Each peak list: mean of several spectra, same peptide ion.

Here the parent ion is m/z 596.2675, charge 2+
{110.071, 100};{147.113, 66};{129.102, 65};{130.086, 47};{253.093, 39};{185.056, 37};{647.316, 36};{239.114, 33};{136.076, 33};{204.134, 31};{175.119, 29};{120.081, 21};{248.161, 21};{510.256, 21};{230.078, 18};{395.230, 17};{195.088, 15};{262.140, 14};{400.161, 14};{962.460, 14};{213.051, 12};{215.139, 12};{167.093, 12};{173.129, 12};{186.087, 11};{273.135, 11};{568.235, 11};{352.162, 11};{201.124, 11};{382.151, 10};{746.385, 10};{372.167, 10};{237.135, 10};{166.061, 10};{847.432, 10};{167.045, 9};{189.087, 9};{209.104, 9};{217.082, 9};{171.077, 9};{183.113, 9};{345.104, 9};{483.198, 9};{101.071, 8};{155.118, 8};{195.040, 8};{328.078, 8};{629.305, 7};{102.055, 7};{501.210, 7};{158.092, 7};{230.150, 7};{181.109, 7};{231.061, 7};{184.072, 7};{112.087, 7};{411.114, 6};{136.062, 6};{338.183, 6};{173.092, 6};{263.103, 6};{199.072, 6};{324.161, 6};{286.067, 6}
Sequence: NN[+0.9840]DTVHDFTK (0.65) / N[+0.9840]NDTVHDFTK (0.35)
Protein match: Cytosol non-specific dipeptidase (pepD, P15288); Location: 84-93
Peak annotations, taking the likeliest candidate: 110.071: H immonium, 120.081: F immonium, 129.102: y1-H2O+, 130.086: y1-NH3+, 147.113: y1+, 173.129: internal-TV-CO, 183.113: internal-TV-H2O, 189.087: internal-DT-CO, 199.072: internal-DT-H2O, 201.124: internal-TV, 213.051: b2-NH3+, 217.082: internal-DT, 230.078: b2+, 230.150: y2-H2O+, 231.061: internal-N[+0.9840]D, 237.135: internal-VH, 248.161: y2+, 253.093: internal-HD, 263.103: internal-DF, 324.161: y5++, 328.078: b3-NH3+, 338.183: internal-TVH, 345.104: b3+, 352.162: internal-VHD, 395.230: y3+, 400.161: internal-HDF, 501.210: internal-HDFT, 510.256: y4+, 629.305: y5-H2O+, 647.316: y5+, 746.385: y6+, 847.432: y7+, 962.460: y8+

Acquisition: The sample material stems from Escherichia coli. Fragmentation was done with HCD.